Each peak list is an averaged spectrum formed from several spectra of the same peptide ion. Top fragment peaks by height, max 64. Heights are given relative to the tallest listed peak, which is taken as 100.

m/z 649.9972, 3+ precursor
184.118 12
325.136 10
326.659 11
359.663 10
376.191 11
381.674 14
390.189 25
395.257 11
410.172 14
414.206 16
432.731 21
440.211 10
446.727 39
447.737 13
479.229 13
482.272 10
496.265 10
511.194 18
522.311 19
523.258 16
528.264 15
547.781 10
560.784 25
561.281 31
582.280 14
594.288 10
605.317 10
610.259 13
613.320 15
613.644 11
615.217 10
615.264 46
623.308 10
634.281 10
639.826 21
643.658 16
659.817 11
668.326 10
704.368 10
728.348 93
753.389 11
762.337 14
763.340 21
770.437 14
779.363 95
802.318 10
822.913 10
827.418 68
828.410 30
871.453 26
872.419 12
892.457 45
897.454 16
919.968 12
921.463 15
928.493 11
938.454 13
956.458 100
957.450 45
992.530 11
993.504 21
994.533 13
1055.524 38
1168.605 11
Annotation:
mz,ion
326.659,b_6^2
381.674,b_7-18^2
410.172,b_4
414.206,y_7^2
523.258,b_5
528.264,y_9^2
561.281,b_10^2
615.264,y_5
634.281,b_6-18
639.826,y_11-18^2
728.348,y_6
762.337,b_7-18
763.340,b_7-17
827.418,y_7
828.410,b_15-17^2
938.454,y_8-18
956.458,y_8
957.450,y_8 isotope
1055.524,y_9
1168.605,y_10
Hits: {"ANHSIQ[Deamidated]QIVEVISDHEK": "weak, 55%", "ANHSIQQ[Deamidated]IVEVISDHEK": "weak, 45%"}

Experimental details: The sample was prepared from Zea mays. Fragmented by CID.